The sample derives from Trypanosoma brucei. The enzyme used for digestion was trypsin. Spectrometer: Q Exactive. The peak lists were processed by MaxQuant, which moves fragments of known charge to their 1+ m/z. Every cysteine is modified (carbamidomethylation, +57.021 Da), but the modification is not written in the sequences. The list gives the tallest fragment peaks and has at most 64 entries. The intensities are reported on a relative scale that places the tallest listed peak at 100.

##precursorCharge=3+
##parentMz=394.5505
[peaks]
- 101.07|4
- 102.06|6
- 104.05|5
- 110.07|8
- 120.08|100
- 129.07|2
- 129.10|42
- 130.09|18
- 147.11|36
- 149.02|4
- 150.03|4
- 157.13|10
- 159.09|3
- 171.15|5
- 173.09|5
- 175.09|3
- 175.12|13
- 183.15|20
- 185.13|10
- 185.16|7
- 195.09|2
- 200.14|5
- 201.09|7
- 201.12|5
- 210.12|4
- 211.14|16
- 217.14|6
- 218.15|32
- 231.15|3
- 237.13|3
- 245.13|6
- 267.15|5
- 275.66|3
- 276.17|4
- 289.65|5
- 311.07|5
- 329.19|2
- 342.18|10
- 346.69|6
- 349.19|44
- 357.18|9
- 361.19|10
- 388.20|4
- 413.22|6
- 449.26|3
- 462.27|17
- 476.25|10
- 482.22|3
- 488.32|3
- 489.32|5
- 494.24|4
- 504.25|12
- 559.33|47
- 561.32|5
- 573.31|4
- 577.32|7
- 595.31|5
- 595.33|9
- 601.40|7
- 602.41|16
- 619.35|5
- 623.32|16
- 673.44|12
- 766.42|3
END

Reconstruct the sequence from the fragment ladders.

Converting the precursor at m/z 394.5505 (3+) to neutral mass gives 1180.630 Da.

For the y series, read from the C-terminus and start from water plus a proton (19.018):
y1 147.11: +128.09 = K
y2 218.15: +71.04 = A
y3 349.19: +131.04 = M
y4 462.27: +113.08 = L/I
y5 559.33: +97.06 = P
Beyond the last y ion, up to the whole peptide (MH+): 622.31 = residues left unassigned

b ladder from the N-terminus, baseline proton = 1.007:
b2 276.17: +275.16 = a gap that could be F + K
b4 476.25: +200.08 = a gap that could be A + E
b5 623.32: +147.07 = F

The steps fix [gap 275.16][gap 200.08]FPLMAK, where a mass stands for residues that they leave open. Each L may be isoleucine.

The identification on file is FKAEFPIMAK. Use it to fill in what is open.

275.16 Da is FK, whose residues add up to 275.163.
200.08 Da is AE, whose residues add up to 200.080.
Whole peptide: calculated 1180.631 Da, measured 1180.630.

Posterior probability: 99%
Fragment assignments:
120.08: immonium F
559.33: y5
349.19: y3
129.10: y1-H2O
147.11: y1
218.15: y2
183.15: internal PI-CO
130.09: y1-NH3
462.27: y4
623.32: b5
211.14: internal PI
342.18: internal PIM
476.25: b4
595.33: a5
201.09: internal AE
245.13: internal FP
413.22: internal PIMA
102.06: immonium E
200.14: y2-H2O
104.05: immonium M
173.09: internal AE-CO
201.12: y2-NH3
276.17: b2